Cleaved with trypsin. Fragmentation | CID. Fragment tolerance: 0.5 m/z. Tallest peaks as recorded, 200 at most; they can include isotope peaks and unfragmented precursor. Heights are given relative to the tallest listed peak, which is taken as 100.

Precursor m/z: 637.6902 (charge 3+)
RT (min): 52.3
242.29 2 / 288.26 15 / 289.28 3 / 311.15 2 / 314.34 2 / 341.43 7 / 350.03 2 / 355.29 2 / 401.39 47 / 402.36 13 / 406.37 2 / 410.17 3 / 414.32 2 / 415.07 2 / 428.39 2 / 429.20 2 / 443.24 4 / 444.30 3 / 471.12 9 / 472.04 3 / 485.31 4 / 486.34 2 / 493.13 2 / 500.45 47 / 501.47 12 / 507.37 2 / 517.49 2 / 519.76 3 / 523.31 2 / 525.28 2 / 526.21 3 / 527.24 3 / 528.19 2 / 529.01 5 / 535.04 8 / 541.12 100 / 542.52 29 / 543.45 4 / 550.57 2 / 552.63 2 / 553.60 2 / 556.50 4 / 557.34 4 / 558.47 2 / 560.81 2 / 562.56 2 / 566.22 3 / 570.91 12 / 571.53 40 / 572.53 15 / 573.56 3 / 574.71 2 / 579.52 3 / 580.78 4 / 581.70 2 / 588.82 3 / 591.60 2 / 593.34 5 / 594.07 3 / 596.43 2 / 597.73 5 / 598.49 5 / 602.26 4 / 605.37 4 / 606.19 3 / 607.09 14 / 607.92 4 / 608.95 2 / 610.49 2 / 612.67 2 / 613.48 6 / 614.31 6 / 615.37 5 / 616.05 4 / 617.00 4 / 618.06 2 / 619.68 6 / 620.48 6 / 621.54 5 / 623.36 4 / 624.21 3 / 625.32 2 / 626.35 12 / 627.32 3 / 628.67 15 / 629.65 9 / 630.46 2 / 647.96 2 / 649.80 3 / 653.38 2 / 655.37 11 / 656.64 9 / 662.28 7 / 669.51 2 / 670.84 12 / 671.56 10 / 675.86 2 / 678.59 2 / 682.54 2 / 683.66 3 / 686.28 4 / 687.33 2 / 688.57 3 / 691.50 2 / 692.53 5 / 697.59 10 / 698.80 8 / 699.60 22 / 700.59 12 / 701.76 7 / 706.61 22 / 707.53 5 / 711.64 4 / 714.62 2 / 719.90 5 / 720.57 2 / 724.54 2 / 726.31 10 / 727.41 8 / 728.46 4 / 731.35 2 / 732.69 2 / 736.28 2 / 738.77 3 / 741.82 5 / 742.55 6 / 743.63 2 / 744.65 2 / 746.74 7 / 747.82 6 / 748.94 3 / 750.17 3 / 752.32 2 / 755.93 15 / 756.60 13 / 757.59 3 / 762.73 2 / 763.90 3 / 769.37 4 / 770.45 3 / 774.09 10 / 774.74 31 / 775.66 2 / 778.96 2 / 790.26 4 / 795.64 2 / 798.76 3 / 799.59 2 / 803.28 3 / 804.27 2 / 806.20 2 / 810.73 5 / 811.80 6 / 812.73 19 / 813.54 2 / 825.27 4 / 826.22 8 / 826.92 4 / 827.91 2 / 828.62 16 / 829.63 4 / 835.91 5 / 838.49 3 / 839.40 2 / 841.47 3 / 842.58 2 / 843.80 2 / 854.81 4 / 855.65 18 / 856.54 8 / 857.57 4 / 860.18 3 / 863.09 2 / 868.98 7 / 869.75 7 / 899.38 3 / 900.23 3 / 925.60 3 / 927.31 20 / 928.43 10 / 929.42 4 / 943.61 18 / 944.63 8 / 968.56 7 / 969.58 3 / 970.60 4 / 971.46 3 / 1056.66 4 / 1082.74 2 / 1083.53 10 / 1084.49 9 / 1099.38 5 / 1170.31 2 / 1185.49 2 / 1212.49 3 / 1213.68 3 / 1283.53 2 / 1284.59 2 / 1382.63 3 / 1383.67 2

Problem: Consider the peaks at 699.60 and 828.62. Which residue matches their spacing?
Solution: Observed difference: 129.02. Matching residue: glutamate (E). Residue mass: 129.04.

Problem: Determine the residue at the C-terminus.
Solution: R (arginine).

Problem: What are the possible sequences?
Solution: IKEGQVAELDEQAVILR - 0.99

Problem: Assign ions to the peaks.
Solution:
242.29: b2
288.26: y2
401.39: y3
402.36: y3 iso1
500.45: y4
501.47: y4 iso1
542.52: b10(2+)
556.50: b5
571.53: y5
572.53: y5 iso1
607.09: b11(2+)
655.37: b6
670.84: b12(2+)
697.59: b13-18(2+)
699.60: y6
700.59: y6 iso1
706.61: b13(2+)
755.93: b14(2+)
812.73: b15(2+)
828.62: y7
829.63: y7 iso1
855.65: b8
856.54: b8 iso1
943.61: y8
944.63: y8 iso1
968.56: b9
969.58: b9 iso1
1056.66: y9
1083.53: b10

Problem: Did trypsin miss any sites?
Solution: Count: 1. Location: after K2.

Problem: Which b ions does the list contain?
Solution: b2, b5, b6, b8, b9, b10, b11, b12, b13, b14 and b15.

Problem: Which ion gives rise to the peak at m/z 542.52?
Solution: You are looking at b10(2+) at m/z 542.52, which corresponds to the first 10 residues (IKEGQVAELD), charge 2+.

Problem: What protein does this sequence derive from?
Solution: Spectrin beta chain (CGI_10013845, K1QFR9), residues 1427 to 1443; number of other genes with the same peptide: 1.